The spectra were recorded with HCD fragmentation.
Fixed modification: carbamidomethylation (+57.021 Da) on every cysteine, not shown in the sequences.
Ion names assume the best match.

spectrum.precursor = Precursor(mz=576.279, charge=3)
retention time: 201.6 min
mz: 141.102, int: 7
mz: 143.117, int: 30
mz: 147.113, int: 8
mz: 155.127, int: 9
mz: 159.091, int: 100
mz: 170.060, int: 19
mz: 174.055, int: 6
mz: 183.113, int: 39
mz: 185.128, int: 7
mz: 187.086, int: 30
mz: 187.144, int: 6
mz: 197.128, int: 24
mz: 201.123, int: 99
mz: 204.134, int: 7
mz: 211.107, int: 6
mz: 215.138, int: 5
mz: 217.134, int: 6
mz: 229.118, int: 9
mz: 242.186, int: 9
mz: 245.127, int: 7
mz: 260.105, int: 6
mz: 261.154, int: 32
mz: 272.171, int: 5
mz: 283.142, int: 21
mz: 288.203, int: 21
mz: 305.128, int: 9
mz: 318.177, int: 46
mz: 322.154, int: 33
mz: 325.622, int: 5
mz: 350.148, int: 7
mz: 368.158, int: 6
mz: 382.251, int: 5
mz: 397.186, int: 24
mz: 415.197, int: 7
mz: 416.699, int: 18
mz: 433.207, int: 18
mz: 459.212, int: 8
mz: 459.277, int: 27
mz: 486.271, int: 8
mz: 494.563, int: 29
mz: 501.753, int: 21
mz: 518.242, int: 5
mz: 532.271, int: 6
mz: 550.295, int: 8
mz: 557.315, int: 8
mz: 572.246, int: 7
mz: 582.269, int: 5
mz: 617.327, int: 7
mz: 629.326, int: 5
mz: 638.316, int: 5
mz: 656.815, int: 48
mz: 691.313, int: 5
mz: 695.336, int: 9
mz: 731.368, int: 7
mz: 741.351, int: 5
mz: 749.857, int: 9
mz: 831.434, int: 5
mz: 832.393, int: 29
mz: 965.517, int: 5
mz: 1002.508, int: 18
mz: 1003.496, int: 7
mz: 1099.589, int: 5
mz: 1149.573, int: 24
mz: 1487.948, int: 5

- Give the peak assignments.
  159.091: imm(W)
201.123: a2
204.134: y2
211.107: b2-H2O
229.118: b2
318.177: y3
322.154: internal-WY-CO
350.148: internal-WY
368.158: internal-YFG
397.186: b3-H2O
415.197: b3
416.699: y7 2+
433.207: y4
501.753: y9 2+
532.271: y5
656.815: y11 2+
695.336: y6
741.351: y12-NH3 2+
749.857: y12 2+
832.393: y7
1002.508: y9
1149.573: y10

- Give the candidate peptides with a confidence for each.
  EVWYFGLHYVDNKG
Confidence: 0.99
Alternatives: none in contention

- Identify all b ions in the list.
  b2 and b3.